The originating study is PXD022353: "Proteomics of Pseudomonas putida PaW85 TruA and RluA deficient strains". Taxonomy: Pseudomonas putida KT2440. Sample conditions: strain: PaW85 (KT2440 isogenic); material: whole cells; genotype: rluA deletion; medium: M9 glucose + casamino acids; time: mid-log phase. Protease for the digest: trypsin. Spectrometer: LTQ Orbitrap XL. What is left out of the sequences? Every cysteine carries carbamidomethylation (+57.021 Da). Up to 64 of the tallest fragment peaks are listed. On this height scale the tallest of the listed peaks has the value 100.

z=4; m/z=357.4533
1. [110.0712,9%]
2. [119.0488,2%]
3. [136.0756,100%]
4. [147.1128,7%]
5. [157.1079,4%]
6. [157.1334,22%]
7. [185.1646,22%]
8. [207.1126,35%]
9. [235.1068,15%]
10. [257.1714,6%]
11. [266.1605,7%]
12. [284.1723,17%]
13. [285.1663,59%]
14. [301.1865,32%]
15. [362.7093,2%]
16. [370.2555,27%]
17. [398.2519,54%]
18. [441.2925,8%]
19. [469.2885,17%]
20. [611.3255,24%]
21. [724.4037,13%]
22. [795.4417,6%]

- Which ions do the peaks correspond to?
  147.1128 (y1 +K); 284.1723 (y2 +H); 611.3255 (y5 +NNV); 724.4037 (y6 +I); 362.7093 (y6(2+)); 795.4417 (y7 +A); 285.1663 (b2 +RQ); 398.2519 (b3 +L); 469.2885 (b4 +A); 266.1605 (y2-H2O); 257.1714 (a2); 370.2555 (a3); 441.2925 (a4); 207.1126 (internal AY-CO); 235.1068 (internal AY); 110.0712 (imm H); 136.0756 (imm Y)

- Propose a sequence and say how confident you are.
  RQLAYAINNVHK
Assignment confidence: very high, 99%